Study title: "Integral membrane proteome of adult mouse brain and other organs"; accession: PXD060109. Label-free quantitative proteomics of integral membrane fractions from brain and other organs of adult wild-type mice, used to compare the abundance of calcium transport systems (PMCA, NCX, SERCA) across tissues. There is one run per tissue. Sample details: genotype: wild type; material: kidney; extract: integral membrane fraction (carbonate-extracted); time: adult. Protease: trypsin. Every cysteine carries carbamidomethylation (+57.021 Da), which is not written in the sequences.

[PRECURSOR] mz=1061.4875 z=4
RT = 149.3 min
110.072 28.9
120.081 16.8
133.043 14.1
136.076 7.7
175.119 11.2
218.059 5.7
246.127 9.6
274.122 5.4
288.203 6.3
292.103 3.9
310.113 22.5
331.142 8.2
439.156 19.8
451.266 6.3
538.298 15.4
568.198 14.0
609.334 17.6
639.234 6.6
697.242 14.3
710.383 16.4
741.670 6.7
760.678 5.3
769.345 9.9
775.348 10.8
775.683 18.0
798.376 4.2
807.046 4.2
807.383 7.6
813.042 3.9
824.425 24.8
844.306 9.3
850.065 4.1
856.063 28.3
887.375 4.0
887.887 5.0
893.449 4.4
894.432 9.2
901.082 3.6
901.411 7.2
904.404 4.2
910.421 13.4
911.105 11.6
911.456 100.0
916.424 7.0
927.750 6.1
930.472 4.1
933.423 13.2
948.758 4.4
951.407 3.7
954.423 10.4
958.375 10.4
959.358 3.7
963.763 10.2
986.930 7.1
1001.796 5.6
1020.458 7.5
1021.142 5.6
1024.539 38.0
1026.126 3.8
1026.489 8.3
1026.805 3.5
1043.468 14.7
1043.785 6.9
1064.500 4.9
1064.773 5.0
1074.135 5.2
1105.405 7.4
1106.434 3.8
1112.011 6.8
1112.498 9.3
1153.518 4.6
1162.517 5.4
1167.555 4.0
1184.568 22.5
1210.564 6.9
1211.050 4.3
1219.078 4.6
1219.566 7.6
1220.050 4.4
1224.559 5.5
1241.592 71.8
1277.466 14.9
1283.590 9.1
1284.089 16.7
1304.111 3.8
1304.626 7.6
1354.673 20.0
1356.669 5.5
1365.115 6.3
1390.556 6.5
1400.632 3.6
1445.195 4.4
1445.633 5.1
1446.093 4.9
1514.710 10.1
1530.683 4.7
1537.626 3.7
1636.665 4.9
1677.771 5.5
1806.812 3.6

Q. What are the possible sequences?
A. DGHEEEFNFGDIFVHQAIHTIEYCLGCISNTASYLR (prob. 99%)

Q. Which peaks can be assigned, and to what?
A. Imm-H = 110.072 | Imm-F = 120.081 | Imm-C(cam) = 133.043 | Imm-Y = 136.076 | y1 = 175.119 | internal GC = 218.059 | internal CL-CO = 246.127 | internal CL = 274.122 | y2 = 288.203 | b3-H2O = 292.103 | b3 = 310.113 | internal CLG = 331.142 | b4 = 439.156 | y3 = 451.266 | y4 = 538.298 | b5 = 568.198 | y5 = 609.334 | b11++ = 639.234 | b6 = 697.242 | y6 = 710.383 | b19+++ = 741.670 | b20+++ = 775.348 | b20+++ iso1 = 775.683 | b21+++ = 813.042 | y7 = 824.425 | b7 = 844.306 | b22+++ = 856.063 | b15++ = 887.375 | y8-H2O = 893.449 | y8-NH3 = 894.432 | b23+++ = 910.421 | y8 = 911.456 | b16++ = 951.407 | b24+++ = 963.763 | b17++ = 986.930 | b26+++ = 1020.458 | y9 = 1024.539 | b18++ = 1043.468 | b9 = 1105.405 | b19++ = 1112.011 | b20-H2O++ = 1153.518 | b20++ = 1162.517 | y10-NH3 = 1167.555 | y10 = 1184.568 | b21-NH3++ = 1210.564 | b21++ = 1219.078 | y11-NH3 = 1224.559 | y11 = 1241.592 | b11 = 1277.466 | b22++ = 1283.590 | b22++ iso1 = 1284.089 | y22++ = 1304.111 | y12 = 1354.673 | b23++ = 1365.115 | b12 = 1390.556 | y13 = 1514.710 | b13 = 1537.626 | y14 = 1677.771 | y15 = 1806.812

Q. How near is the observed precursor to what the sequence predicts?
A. By calculation the m/z is 1061.4876, which means an error of -0.1 ppm.

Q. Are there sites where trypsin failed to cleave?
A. None were missed.